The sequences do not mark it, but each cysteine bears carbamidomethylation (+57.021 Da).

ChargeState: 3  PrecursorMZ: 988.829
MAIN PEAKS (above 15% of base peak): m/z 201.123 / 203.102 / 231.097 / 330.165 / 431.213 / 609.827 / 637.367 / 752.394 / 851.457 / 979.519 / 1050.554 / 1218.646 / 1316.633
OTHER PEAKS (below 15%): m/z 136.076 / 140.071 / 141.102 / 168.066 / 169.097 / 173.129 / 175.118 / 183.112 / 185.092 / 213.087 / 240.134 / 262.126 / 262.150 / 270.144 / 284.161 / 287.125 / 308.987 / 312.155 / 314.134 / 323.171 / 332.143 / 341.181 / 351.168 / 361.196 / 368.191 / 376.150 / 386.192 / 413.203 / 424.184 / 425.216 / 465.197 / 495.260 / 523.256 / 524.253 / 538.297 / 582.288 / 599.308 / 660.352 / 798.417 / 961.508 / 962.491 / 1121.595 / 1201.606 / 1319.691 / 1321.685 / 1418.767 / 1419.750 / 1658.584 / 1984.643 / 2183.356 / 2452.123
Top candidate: [Carbamyl]-HRSPQEPQQGKTEVTPAAQVDVLYSR
Estimated probability: 90%
Modified residues: carbamylation on the N-terminus
Chemical formula: C126H202N40O43
Monoisotopic mass: 2963.4849 Da
Cleavages seen: 14 of 25
Fragment assignments: 175.12 (y1), 262.15 (y2), 425.22 (y3), 538.30 (y4), 637.37 (y5), 752.39 (y6), 851.46 (y7), 979.52 (y8), 1050.55 (y9), 1121.60 (y10), 1218.65 (y11), 609.83 (y11²⁺), 1319.69 (y12), 660.35 (y12²⁺), 1418.77 (y13), 1316.63 (b11), 368.19 (y6-NH3²⁺), 961.51 (y8-H2O), 962.49 (y8-NH3), 1201.61 (y11-NH3), 141.10 (int. PA-CO), 169.10 (int. PA), 173.13 (int. VT-CO), 183.11 (int. VT-H2O), 185.09 (int. SP), 201.12 (int. VT), 203.10 (int. TE-CO), 213.09 (int. TE-H2O), 231.10 (int. TE), 240.13 (int. PAA), 270.14 (int. TPA), 312.16 (int. TEV-H2O), 330.17 (int. TEV), 341.18 (int. TPAA), 431.21 (int. TEVT), 582.29 (int. PAAQVD), 136.08 (imm(Y))

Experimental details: Organism(s): Homo sapiens. Fragmentation method: HCD.